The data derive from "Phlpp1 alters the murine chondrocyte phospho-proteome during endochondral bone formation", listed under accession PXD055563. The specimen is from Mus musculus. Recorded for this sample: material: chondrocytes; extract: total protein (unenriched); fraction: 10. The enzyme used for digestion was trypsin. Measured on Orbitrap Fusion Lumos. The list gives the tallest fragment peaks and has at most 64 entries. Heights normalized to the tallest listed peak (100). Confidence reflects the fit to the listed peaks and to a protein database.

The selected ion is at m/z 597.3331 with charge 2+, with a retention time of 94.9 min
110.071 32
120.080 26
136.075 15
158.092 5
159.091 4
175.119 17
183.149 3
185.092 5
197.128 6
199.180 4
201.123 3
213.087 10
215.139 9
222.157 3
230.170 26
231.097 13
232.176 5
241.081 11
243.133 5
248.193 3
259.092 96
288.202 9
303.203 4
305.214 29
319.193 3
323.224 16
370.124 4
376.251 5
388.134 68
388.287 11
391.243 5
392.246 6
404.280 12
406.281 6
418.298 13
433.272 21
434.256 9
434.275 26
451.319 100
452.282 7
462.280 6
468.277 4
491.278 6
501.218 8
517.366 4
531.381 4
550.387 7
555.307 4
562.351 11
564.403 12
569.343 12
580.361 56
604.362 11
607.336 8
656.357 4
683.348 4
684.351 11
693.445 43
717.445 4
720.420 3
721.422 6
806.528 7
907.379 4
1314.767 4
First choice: (ac)-SEEILEK(tmtpro)
How sure: 0.60
Other candidates: (ac)-SEIELEK(tmtpro) 0.15; another sequence or form 0.25
Two adjacent residues could be the other way round.
Precursor neutral mass: 1192.652 Da
Labelled peaks (first sequence):
  451.319 y1
  259.092 b2
  388.134 b3
  580.361 y2
  693.445 y3
  305.214 cleaved tag
  231.097 a2
  241.081 b2-H2O
  562.351 y2-H2O
  215.139 internal-EI-CO
  501.218 b4
  806.528 y4
  243.133 internal-EI
  370.124 b3-H2O